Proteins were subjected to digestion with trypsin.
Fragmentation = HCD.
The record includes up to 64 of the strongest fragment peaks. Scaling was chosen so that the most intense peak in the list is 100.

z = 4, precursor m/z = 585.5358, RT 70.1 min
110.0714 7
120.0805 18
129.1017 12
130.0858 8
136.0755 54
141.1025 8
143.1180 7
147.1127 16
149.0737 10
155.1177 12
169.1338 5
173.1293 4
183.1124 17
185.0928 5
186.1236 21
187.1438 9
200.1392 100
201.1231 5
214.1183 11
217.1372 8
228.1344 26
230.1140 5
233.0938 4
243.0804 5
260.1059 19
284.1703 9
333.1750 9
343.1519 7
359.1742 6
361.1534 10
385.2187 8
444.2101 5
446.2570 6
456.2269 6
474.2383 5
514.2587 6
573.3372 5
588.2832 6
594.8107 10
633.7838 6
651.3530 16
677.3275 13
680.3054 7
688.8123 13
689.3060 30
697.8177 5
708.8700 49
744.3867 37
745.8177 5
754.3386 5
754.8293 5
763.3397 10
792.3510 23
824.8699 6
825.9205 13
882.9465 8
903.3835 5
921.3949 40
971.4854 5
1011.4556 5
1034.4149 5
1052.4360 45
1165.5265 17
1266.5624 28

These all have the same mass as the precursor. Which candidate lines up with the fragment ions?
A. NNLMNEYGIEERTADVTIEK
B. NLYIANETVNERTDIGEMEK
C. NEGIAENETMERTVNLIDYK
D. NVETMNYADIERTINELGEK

Best fit: D
A count of matched b and y ions gives 1 for A, 3 for B, 1 for C and 12 for D.

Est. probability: 99%
Explained peaks: 129.1017 = y1-H2O, 130.0858 = y1-NH3, 136.0755 = imm. Y, 147.1127 = y1, 186.1236 = a2, 214.1183 = b2, 333.1750 = y3, 444.2101 = b4, 446.2570 = y4, 594.8107 = y10++, 651.3530 = y11++, 689.3060 = b6, 708.8700 = y12++, 744.3867 = y13++, 825.9205 = y14++, 882.9465 = y15++
Likely co-fragmented peptide: NLMQTLMEDYETHK (3+), giving 228.1344 = b2, 284.1703 = y2, 359.1742 = b3, 385.2187 = y3, 514.2587 = y4, 588.2832 = b5, 677.3275 = y5, 792.3510 = y6, 921.3949 = y7, 1052.4360 = y8, 1266.5624 = y10